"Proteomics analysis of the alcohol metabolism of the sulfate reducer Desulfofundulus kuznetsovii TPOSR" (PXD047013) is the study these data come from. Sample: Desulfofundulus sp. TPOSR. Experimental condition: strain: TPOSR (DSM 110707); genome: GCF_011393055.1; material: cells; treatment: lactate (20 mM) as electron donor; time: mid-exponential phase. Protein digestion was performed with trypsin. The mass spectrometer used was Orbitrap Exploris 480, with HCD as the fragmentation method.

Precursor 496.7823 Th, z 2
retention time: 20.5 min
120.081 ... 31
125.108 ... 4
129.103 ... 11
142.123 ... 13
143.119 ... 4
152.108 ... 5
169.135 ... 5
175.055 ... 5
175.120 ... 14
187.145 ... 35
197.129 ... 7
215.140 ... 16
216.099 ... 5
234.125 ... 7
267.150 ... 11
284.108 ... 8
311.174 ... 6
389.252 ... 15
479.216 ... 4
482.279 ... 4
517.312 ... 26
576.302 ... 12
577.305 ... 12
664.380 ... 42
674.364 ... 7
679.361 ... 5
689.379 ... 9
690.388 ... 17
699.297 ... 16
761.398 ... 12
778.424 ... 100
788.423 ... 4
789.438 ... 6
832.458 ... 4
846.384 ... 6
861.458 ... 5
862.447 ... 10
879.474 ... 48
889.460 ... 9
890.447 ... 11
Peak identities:
- 175.120: y1 +R
- 389.252: y3 +TI
- 517.312: y4 +Q
- 664.380: y5 +F
- 778.424: y6 +N
- 879.474: y7 +T
- 215.140: b2 +LT
- 761.398: y6-NH3
- 861.458: y7-H2O
- 862.447: y7-NH3
- 197.129: b2-H2O
- 311.174: b3-H2O
- 187.145: a2
- 216.099: internal TN
- 120.081: Imm-F
Assignment: LTNFQTIR
Match probability: 99%
Formula: C44H73N13O13
Precursor mass error: +5.0 ppm
Matched intensity: 65%
Backbone bonds with an ion: 6 of 7
Neutral mass: 991.550 Da